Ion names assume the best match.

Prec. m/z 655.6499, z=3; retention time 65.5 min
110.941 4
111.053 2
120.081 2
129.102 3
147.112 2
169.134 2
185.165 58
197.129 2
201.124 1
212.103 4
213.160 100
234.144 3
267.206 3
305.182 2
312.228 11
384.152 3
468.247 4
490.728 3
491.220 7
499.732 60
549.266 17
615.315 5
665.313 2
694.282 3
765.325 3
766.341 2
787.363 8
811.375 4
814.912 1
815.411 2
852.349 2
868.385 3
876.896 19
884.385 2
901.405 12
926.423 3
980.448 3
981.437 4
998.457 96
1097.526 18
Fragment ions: 665.313 y5, 811.375 y14^2, 876.896 y15^2, 926.423 y16^2, 213.160 b2, 868.385 y15-NH3^2, 185.165 a2
Proposed sequence: LVMGGRDLENNTMEVMR (prob. 90%)
Modified residues: none
Calculated monoisotopic mass: 1963.9278 Da
Error: +0.0 ppm
Matched intensity: 39%
Bonds covered: 4 of 16
Precursor neutral mass: 1963.928 Da
Probable co-eluting peptide: VIVPNGDFYASK (2+), giving 147.112 y1, 234.144 y2, 305.182 y3, 312.228 b3, 468.247 y4, 615.315 y5, 787.363 y7, 901.405 y8, 998.457 y9, 1097.526 y10

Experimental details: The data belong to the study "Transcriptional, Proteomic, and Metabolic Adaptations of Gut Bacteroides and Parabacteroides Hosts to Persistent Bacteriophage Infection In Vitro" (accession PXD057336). The peptides result from digestion with trypsin. Instrument used: Orbitrap Exploris 480. Fragmentation used: HCD.